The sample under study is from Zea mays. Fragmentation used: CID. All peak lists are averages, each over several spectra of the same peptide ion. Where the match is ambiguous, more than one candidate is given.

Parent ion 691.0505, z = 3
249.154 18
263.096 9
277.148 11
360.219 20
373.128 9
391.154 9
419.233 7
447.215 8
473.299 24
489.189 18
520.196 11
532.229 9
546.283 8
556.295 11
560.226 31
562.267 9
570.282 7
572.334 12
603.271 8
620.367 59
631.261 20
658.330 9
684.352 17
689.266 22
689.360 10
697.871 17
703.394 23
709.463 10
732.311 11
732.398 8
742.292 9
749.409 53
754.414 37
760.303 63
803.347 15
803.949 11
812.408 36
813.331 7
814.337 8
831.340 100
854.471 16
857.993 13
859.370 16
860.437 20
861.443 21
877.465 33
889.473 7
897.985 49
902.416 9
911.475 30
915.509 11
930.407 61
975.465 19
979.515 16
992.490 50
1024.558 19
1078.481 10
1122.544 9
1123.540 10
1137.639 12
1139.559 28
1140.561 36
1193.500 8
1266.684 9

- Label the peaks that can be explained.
  a2 at 249.154 | b2 at 277.148 | y3 at 419.233 | b4-H2O at 447.215 | b5-H2O at 546.283 | y4 at 556.295 | y5 at 684.352 | y11-NH3 2+ at 689.360 | y11 2+ at 697.871 | y12 2+ at 754.414 | y13 2+ at 803.949 | y6 at 812.408 | y14 2+ at 854.471 | y15-NH3 2+ at 889.473 | y15 2+ at 897.985 | y7 at 911.475 | y16 2+ at 979.515 | y8 at 1024.558 | y9 at 1137.639 | y10 at 1266.684

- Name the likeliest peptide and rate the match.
  IYSTVLQELLVQQHLMR (99%)